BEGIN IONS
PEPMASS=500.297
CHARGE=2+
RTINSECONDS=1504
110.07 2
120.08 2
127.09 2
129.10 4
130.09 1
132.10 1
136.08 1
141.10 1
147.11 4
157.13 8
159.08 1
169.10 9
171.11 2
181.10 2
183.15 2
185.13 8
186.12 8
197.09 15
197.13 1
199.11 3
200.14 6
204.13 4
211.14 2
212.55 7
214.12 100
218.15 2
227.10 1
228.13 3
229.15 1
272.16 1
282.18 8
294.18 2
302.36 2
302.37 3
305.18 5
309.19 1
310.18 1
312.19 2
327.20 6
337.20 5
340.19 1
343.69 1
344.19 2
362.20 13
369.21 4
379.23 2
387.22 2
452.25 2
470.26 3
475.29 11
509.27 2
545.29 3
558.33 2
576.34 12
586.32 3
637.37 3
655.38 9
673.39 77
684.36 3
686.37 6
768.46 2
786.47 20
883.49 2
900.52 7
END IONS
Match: VNLPTLGTGK - firm, 99%
Modifications: none
Chemical formula: C44H78N12O14
Calculated mass: 998.5760 Da
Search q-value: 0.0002
Protein: UPF0422 protein lpg2959 (lpg2959, Q5ZRC3)
Position in protein: 508-517
Species: Legionella pneumophila
Observed mass: 998.579 Da
Peptide ends: one end was not made by the enzyme
Order not shown by the fragments: none
Assigned peaks: 129.10 [y1-H2O]; 130.09 [y1-NH3]; 147.11 [y1]; 159.08 [internal GT]; 171.11 [internal LG]; 181.10 [internal PT-H2O]; 183.15 [internal LP-CO]; 186.12 [a2]; 197.09 [b2-NH3]; 199.11 [internal PT]; 200.14 [internal NL-CO]; 204.13 [y2]; 211.14 [internal LP]; 214.12 [b2]; 228.13 [internal NL]; 272.16 [internal TLG]; 294.18 [internal LPT-H2O]; 305.18 [y3]; 309.19 [b3-H2O]; 310.18 [b3-NH3]; 312.19 [internal LPT]; 327.20 [b3]; 337.20 [y7²⁺]; 344.19 [y4-H2O]; 362.20 [y4]; 369.21 [internal PTLG]; 470.26 [internal PTLGT]; 475.29 [y5]; 558.33 [y6-H2O]; 576.34 [y6]; 655.38 [y7-H2O]; 673.39 [y7]; 768.46 [y8-H2O]; 786.47 [y8]; 883.49 [y9-NH3]; 900.52 [y9]

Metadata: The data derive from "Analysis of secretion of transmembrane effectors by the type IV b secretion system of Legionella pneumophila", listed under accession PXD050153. Sample: Legionella pneumophila. Digestion protease: trypsin. Mass spectrometer Q Exactive, fragmentation HCD.